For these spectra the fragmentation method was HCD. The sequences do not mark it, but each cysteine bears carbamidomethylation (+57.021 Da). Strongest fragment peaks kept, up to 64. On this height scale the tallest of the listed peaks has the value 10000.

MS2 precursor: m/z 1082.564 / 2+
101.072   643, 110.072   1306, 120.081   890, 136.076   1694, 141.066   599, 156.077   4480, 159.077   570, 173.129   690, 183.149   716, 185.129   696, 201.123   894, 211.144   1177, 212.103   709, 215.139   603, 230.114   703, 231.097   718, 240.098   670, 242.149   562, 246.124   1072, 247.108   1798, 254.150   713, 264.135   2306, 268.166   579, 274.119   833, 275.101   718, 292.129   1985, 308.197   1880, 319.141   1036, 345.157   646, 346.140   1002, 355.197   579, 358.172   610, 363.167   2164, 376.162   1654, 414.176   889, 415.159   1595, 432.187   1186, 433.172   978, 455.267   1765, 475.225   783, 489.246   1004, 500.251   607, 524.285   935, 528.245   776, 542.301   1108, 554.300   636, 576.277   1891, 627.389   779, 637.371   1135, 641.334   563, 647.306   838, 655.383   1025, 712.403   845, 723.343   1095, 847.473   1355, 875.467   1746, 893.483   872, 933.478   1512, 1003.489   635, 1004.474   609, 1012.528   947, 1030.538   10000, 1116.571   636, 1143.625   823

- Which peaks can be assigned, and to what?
  * 156.08 = y1
* 319.14 = y2
* 376.16 = y3
* 489.25 = y4
* 576.28 = y5
* 723.34 = y6
* 933.48 = y8
* 1030.54 = y9
* 1143.63 = y10
* 292.13 = b2
* 363.17 = b3
* 1012.53 = y9-H2O
* 274.12 = b2-H2O
* 275.10 = b2-NH3
* 345.16 = b3-H2O
* 346.14 = b3-NH3
* 432.19 = b4-H2O
* 433.17 = b4-NH3
* 647.31 = b6-NH3
* 1003.49 = b10-H2O
* 1004.47 = b10-NH3
* 1116.57 = b11-H2O
* 101.07 = a1
* 264.14 = a2
* 141.07 = internal AS-H2O
* 159.08 = internal AS
* 173.13 = internal SL-CO
* 183.15 = internal LP-CO
* 185.13 = internal AL
* 201.12 = internal SL
* 211.14 = internal LP
* 212.10 = internal TQ-H2O
* 215.14 = internal LT
* 230.11 = internal TQ
* 308.20 = internal LPP
* 358.17 = internal GTQA
* 455.27 = internal PPLF
* 542.30 = internal PPLFS
* 655.38 = internal PPLFSL
* 110.07 = Imm-H
* 120.08 = Imm-F
* 136.08 = Imm-Y

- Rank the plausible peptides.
  QYASLTGTQALPPLFSLGYH
Confidence: high

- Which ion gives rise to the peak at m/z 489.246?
  That peak, m/z 489.246, is y4: the last 4 residues (LGYH), charge 1+.

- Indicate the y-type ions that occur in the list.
  y1, y2, y3, y4, y5, y6, y8, y9 and y10.

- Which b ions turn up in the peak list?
  b2 and b3.